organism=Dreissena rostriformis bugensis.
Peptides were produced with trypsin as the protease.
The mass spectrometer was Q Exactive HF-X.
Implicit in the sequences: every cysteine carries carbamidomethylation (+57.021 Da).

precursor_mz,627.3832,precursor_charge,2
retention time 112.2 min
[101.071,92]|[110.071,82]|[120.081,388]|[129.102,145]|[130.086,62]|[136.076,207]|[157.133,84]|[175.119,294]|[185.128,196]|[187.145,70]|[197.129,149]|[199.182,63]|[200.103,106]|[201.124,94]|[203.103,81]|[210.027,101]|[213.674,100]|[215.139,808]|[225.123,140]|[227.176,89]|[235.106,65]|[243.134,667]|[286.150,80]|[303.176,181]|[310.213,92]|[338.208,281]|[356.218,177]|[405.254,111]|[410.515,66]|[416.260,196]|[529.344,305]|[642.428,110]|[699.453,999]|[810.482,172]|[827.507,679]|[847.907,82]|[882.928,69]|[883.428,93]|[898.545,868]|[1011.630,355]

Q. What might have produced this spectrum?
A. ELLAQGLLLQR (99%)

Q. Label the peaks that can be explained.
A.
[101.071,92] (imm. Q)|[110.071,82] (n/a)|[120.081,388] (n/a)|[129.102,145] (n/a)|[130.086,62] (n/a)|[136.076,207] (n/a)|[157.133,84] (internal LA-CO)|[175.119,294] (y1)|[185.128,196] (internal LA)|[187.145,70] (n/a)|[197.129,149] (n/a)|[199.182,63] (internal LL-CO)|[200.103,106] (internal AQ)|[201.124,94] (n/a)|[203.103,81] (n/a)|[210.027,101] (n/a)|[213.674,100] (n/a)|[215.139,808] (a2)|[225.123,140] (b2-H2O)|[227.176,89] (internal LL)|[235.106,65] (n/a)|[243.134,667] (b2)|[286.150,80] (y2-NH3)|[303.176,181] (y2)|[310.213,92] (n/a)|[338.208,281] (b3-H2O)|[356.218,177] (b3)|[405.254,111] (n/a)|[410.515,66] (n/a)|[416.260,196] (y3)|[529.344,305] (y4)|[642.428,110] (y5)|[699.453,999] (y6)|[810.482,172] (y7-NH3)|[827.507,679] (y7)|[847.907,82] (n/a)|[882.928,69] (n/a)|[883.428,93] (n/a)|[898.545,868] (y8)|[1011.630,355] (y9)

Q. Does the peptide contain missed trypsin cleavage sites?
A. There are none.